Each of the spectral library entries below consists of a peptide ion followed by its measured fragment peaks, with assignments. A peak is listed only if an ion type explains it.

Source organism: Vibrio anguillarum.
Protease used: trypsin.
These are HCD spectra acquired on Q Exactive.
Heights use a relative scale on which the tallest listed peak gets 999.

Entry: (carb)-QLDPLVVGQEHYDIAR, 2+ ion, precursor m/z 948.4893
1497.795/128 <y13 M+1>;
1496.791/97 <y13>;
1286.654/97 <y11>;
1187.578/243 <y10>;
1088.512/302 <y9>;
774.391/83 <y6>;
637.330/66 <y5>;
497.236/172 <b4>;
480.210/90 <b4-NH3>;
425.239/61 <int DPLV>;
409.282/66 <int PLVV>;
400.183/143 <b3>;
383.157/144 <b3-NH3>;
359.240/360 <y3>;
326.171/176 <int LDP>;
310.213/366 <int PLV>;
285.156/109 <b2>;
268.130/88 <b2-NH3>;
246.156/72 <y2>;
211.144/671 <int PL>;
199.144/221 <int VV>;
183.149/504 <int PL-CO>;
175.119/249 <y1>;
172.072/999 <b1>;
171.149/168 <int VV-CO>;
144.077/269 <a1>;
136.076/100 <imm. Y>
Reliability: 85%